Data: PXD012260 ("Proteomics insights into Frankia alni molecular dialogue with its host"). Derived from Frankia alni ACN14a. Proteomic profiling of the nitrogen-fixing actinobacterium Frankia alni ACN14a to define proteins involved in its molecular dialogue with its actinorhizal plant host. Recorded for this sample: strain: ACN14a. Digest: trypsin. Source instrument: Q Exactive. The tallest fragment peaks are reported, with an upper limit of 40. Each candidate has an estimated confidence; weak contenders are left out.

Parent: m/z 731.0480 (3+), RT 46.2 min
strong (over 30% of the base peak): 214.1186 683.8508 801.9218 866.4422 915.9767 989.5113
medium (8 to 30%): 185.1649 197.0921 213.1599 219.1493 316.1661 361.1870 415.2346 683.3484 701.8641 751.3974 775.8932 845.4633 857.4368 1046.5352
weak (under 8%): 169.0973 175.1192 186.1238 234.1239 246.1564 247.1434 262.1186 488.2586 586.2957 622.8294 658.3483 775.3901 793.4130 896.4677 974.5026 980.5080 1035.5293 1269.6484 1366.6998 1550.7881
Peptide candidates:
1. VNFVETVSANREPFIQQGR, almost certain
PTMs: none | Molecular formula: C96H151N29O30 | Calculated monoisotopic mass: 2190.1182 Da | Error: +1.8 ppm | Matched intensity: 79% | Bonds covered: 14 of 18 | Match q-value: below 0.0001 | From protein: Glutamate binding protein of ABC transporter system (FRAAL5714, Q0RDX0) | Species: Frankia alni | Precursor neutral mass: 2190.122 Da
What each peak is:
175.1192: y1 +R
488.2586: y4 +QQG
845.4633: y7 +PFI
974.5026: y8 +E
622.8294: y10++ +NR
658.3483: y11++ +A
701.8641: y12++ +S
751.3974: y13++ +V
801.9218: y14++ +T
866.4422: y15++ +E
915.9767: y16++ +V
989.5113: y17++ +F
1046.5352: y18++ +N
214.1186: b2 +VN
361.1870: b3 +F
980.5080: b17++
793.4130: y14-NH3++
857.4368: y15-H2O++
197.0921: b2-NH3
186.1238: a2
219.1493: internal-FV-CO
234.1239: internal-NF-CO
247.1434: internal-FV
262.1186: internal-NF